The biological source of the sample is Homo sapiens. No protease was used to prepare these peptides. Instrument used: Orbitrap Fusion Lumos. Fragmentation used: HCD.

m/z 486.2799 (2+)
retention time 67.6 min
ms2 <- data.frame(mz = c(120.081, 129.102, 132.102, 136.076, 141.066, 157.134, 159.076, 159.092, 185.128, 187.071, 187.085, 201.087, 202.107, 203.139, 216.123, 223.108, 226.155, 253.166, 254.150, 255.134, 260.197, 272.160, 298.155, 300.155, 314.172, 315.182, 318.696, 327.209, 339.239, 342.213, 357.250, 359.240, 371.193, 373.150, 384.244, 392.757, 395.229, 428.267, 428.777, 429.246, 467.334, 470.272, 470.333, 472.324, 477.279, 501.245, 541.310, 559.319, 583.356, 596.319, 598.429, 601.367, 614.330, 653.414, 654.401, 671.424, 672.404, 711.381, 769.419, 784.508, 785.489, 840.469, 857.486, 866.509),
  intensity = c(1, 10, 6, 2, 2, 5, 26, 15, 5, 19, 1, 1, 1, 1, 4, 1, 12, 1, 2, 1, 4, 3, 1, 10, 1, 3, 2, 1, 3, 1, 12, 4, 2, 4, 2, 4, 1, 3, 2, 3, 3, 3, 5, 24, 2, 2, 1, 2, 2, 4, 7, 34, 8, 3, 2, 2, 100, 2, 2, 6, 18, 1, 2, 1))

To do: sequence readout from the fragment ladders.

Precursor neutral mass is 970.545 Da (m/z 486.2799, charge state 2+).

For the y series, read from the C-terminus and start from water plus a proton (19.018):
y1 132.102: +113.084 = L/I
y2 203.139: +71.037 = A
y3 359.240: +156.101 = R
y4 472.324: +113.084 = L/I
y5 601.367: +129.043 = E
y6 672.404: +71.037 = A
y7 785.489: +113.085 = L/I
Gap from the last y ion to MH+: 186.06 = possibly W, or A + D, or E + G

b-ion ladder, read starting at the N-terminus, from a single proton (1.007):
b? 187.071: +186.064 = possibly W, or A + D, or E + G
b? 300.155: +113.084 = L/I
b? 371.193: +71.038 = A
b? 769.419: +398.226 = a gap, left open
Gap from the last b ion to MH+ - H2O: 184.12 = possibly A + L/I

These singly charged ions give only part of the sequence: <186.064>LAELRAL. Any L could be I.

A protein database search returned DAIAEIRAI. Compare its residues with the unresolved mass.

186.064 Da is DA, whose residues add up to 186.064.
Calculated mass 970.545 Da; observed 970.545 Da.

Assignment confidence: firm
What each peak is: 132.102 y1; 159.076 a2; 185.128 y2-H2O; 187.071 b2; 201.087 int AE; 203.139 y2; 272.160 a3; 300.155 b3; 314.172 int IAE; 342.213 y3-NH3; 359.240 y3; 371.193 b4; 384.244 y7-H2O(2+); 470.272 int AEIR; 472.324 y4; 477.279 p-H2O(2+); 583.356 y5-H2O; 601.367 y5; 672.404 y6; 769.419 b7; 785.489 y7
Another precursor seems to contribute: DAWKLPKI, 2+, precursor 485.79. Ions: 260.197 y2; 357.250 y3; 373.150 b3; 470.333 y4; 501.245 b4; 598.429 y5; 614.330 b5; 711.381 b6; 784.508 y6